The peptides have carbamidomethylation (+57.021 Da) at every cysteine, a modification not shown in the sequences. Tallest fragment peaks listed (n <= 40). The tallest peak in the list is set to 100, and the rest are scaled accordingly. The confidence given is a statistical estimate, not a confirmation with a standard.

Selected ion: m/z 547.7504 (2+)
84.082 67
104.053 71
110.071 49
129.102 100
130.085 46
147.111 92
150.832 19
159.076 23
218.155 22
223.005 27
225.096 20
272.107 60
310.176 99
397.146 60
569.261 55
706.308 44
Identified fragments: y1-H2O = 129.102 | y2 = 310.176 | y1 = 147.111 | M immonium = 104.053 | K-NH3 immonium = 84.082 | internal-HSGD = 397.146 | b3-H2O = 272.107 | y5 = 569.261 | H immonium = 110.071 | y1-NH3 = 130.085 | y6 = 706.308 | b2 = 159.076 | internal-HS = 225.096
Assignment: ASMVHSGDYK
How sure: 0.99
Modifications: none | Elemental formula: C46H71N13O16S | Precursor mass error: +0.0 ppm | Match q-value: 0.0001 | Protein: Large ribosomal subunit protein bL35 (rpmI, Q04KW8) | Taxon: Streptococcus pneumoniae

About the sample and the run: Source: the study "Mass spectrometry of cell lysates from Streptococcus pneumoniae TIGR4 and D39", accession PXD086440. The study's record names Streptococcus pneumoniae TIGR4 and Streptococcus pneumoniae D39. Protein cleavage by trypsin. Recorded on Q Exactive HF.